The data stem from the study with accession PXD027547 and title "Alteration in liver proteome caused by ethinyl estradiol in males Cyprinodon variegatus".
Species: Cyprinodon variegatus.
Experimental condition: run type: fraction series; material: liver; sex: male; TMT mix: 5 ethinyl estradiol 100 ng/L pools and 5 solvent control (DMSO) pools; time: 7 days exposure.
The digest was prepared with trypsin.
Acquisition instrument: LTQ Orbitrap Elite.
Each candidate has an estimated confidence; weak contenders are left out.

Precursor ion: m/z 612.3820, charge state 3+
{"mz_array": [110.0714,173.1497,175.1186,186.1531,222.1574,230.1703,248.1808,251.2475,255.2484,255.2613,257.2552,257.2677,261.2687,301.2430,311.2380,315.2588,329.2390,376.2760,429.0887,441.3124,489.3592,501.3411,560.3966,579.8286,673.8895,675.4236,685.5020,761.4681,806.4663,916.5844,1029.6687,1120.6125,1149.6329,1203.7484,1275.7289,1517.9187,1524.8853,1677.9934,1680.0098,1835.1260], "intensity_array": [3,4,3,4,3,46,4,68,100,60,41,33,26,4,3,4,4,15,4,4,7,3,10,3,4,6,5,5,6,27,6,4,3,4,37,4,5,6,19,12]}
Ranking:
- [TMT6plex]-VK[TMT6plex]TELMDAIK[TMT6plex], 99%
Modifications: a TMT 6/10/11-plex tag on the N-terminus, a TMT 6/10/11-plex tag on K2 and a TMT 6/10/11-plex tag on K10 | Monoisotopic mass: 1834.1206 Da | Error: +1.9 ppm | Matched intensity: 30% | Bond coverage: 8 of 9 | Protein: 26S proteasome non-ATPase regulatory subunit 6 (A0A3Q2G0H4) | Position in protein: 37-46 | Organism: Cyprinodon variegatus | Precursor neutral mass: 1834.124 Da
Assigned peaks: 230.1703 = cleaved tag, 301.2430 = a1, 329.2390 = b1, 376.2760 = y1, 489.3592 = y2, 560.3966 = y3, 673.8895 = b8++, 675.4236 = y4, 806.4663 = y5, 916.5844 = b4, 1029.6687 = b5, 1149.6329 = y8, 1275.7289 = b7, 1835.1260 = precursor